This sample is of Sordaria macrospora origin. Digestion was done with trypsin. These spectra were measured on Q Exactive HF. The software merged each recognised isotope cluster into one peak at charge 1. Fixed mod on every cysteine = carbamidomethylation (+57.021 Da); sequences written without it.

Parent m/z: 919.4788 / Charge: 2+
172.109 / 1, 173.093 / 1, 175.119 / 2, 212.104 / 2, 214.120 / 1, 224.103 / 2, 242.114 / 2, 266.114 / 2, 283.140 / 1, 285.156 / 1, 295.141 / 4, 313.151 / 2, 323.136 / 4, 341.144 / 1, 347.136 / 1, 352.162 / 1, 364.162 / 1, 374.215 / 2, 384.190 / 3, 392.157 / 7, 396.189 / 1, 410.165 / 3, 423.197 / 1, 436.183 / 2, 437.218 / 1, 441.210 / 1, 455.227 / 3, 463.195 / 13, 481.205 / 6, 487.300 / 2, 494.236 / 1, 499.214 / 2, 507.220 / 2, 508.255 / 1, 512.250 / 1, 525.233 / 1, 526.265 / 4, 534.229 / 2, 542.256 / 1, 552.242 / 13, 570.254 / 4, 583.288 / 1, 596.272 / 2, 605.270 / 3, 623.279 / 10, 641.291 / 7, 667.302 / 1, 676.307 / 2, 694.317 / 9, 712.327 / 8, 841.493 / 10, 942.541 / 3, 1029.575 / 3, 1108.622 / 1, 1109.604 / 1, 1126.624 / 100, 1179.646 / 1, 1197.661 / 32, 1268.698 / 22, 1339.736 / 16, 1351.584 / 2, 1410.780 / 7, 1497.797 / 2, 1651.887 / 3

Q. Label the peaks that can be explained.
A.
| m/z | ion |
|---|---|
| 175.12 | y1 |
| 212.10 | internal GPG |
| 214.12 | internal AAA |
| 224.10 | internal PGS-H2O |
| 242.11 | internal PGS |
| 266.11 | b3-H2O |
| 285.16 | internal AAAA |
| 313.15 | a4 |
| 323.14 | b4-H2O |
| 341.14 | b4 |
| 374.22 | y3 |
| 384.19 | internal PGSAA |
| 410.17 | b5-H2O |
| 455.23 | internal PGSAAA |
| 481.21 | b6-H2O |
| 487.30 | y4 |
| 499.21 | b6 |
| 542.26 | a7 |
| 552.24 | b7-H2O |
| 570.25 | b7 |
| 623.28 | b8-H2O |
| 641.29 | b8 |
| 694.32 | b9-H2O |
| 712.33 | b9 |
| 841.49 | y8 |
| 942.54 | y9 |
| 1029.58 | y10 |
| 1108.62 | y11-H2O |
| 1109.60 | y11-NH3 |
| 1126.62 | y11 |
| 1179.65 | y12-H2O |
| 1197.66 | y12 |
| 1268.70 | y13 |
| 1339.74 | y14 |
| 1410.78 | y15 |
| 1497.80 | y16 |
| 1651.89 | y18 |

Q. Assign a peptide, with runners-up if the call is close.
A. EGPGSAAAAPSTPASVIAQR
Probability correct: 0.99
Lower-ranked matches: -

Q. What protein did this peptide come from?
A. Fimbrin (SMACR_06170, A0A8S8ZRL9), residues 85 to 104.

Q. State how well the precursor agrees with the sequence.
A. m/z (calc) = 919.4738; error = +5.5 ppm.

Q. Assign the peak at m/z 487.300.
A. At m/z 487.300 the ion is y4, which denotes the last 4 residues (IAQR), charge 1+.